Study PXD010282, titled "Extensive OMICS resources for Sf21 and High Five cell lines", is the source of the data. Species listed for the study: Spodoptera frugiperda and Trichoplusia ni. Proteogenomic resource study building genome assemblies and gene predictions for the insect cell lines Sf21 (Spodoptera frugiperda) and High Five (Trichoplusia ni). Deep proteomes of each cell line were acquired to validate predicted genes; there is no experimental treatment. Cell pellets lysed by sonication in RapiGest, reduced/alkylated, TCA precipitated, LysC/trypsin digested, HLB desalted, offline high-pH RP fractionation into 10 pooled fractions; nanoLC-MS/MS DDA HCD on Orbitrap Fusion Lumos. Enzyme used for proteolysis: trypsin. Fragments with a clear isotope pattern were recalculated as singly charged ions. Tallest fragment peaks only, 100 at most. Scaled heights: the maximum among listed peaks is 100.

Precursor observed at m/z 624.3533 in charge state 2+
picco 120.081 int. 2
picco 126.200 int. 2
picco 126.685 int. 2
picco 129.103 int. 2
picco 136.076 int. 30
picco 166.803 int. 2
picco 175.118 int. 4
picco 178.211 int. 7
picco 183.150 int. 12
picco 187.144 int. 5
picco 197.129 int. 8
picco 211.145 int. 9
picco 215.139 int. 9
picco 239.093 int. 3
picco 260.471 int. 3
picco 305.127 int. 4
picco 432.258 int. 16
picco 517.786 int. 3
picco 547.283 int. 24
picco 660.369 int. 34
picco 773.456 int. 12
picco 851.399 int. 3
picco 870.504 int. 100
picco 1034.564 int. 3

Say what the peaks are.
136.076: immonium Y; 175.118: y1; 183.150: internal PI-CO; 187.144: a2; 197.129: b2-H2O; 211.145: internal PI; 215.139: b2; 432.258: y4; 547.283: y5; 660.369: y6; 773.456: y7; 870.504: y8

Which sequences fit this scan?
ITYPIIN[+0.9840]GTVR [99%]

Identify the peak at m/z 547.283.
m/z 547.283 = y5; the last 5 residues (NGTVR), charge 1+.

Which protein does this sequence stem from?
Uncharacterized protein LOC118269938 isoform X1 (LOC118269938, A0A9R0ELE9, Spodoptera frugiperda), residues 1184 to 1194; it is shared, with other genes numbering 2.